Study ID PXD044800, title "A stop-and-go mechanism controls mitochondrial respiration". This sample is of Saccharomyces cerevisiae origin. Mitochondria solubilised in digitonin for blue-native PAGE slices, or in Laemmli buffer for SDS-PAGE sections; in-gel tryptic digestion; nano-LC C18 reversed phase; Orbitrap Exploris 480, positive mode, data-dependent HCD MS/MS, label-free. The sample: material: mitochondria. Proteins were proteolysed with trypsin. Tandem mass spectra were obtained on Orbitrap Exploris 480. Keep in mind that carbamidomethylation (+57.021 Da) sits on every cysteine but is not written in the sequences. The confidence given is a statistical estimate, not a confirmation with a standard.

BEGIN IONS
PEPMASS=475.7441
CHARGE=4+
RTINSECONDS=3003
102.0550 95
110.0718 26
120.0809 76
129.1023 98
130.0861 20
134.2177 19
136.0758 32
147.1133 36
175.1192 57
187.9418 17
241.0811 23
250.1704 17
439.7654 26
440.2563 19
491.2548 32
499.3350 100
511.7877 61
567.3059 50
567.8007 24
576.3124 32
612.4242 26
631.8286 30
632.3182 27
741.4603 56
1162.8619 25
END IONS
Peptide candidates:
  KFSQEEESGHEIPVKR - high
PTMs: none
Chemical formula: C82H130N24O28
Calculated mass: 1898.9486 Da
Intensity explained: 72%
Cleavages seen: 8 of 15
Organism: Saccharomyces cerevisiae
Observed mass: 1898.947 Da
Ion assignments: E immonium = 102.0550, H immonium = 110.0718, F immonium = 120.0809, y1 = 175.1192, y4^2 = 250.1704, y7^2 = 439.7654, b4 = 491.2548, y4 = 499.3350, y9^2 = 511.7877, y10-18^2 = 567.3059, y10-17^2 = 567.8007, y10^2 = 576.3124, y5 = 612.4242, y11-18^2 = 631.8286, y11-17^2 = 632.3182, y6 = 741.4603